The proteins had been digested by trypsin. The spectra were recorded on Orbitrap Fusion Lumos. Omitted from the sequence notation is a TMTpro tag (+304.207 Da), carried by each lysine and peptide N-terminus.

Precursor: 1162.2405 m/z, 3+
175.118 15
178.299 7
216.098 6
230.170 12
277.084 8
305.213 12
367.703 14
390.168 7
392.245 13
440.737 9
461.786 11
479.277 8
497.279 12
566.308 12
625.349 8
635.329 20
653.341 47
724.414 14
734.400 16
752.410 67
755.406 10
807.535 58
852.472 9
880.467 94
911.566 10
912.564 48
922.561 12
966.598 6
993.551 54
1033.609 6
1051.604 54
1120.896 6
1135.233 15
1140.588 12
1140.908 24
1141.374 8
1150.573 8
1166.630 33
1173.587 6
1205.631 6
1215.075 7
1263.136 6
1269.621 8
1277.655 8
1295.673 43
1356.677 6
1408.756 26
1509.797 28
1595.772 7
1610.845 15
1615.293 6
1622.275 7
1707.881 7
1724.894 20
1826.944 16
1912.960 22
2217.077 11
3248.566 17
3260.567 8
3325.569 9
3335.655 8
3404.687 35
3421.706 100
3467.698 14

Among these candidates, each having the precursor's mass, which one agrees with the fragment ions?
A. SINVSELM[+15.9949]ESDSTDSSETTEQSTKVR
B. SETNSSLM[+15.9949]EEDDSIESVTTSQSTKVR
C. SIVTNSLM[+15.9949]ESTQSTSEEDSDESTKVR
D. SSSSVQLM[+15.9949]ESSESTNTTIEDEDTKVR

D - SSSSVQLM[+15.9949]ESSESTNTTIEDEDTKVR. Matches (b and y ions) = 3 for A, 3 for B, 5 for C and 22 for D.

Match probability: 0.99
Ions assigned: y1 at 175.118, int. TN at 216.098, int. M[+15.9949]E at 277.084, tag ion at 305.213, int. LM[+15.9949]E at 390.168, b1 at 392.245, y5(2+) at 461.786, b2 at 479.277, b3 at 566.308, a4 at 625.349, b4-H2O at 635.329, b4 at 653.341, a5 at 724.414, b5-H2O at 734.400, b5 at 752.410, y10(2+) at 755.406, y4 at 807.535, a6 at 852.472, b6 at 880.467, y5 at 922.561, b7 at 993.551, y6 at 1051.604, b8 at 1140.588, precursor-CH4SO(3+) at 1140.908, y7 at 1166.630, b9-CH4SO at 1205.631, b9 at 1269.621, y8-H2O at 1277.655, y8 at 1295.673, y9 at 1408.756, y10 at 1509.797, b13-CH4SO at 1595.772, y11 at 1610.845, y12-NH3 at 1707.881, y12 at 1724.894, y14 at 1912.960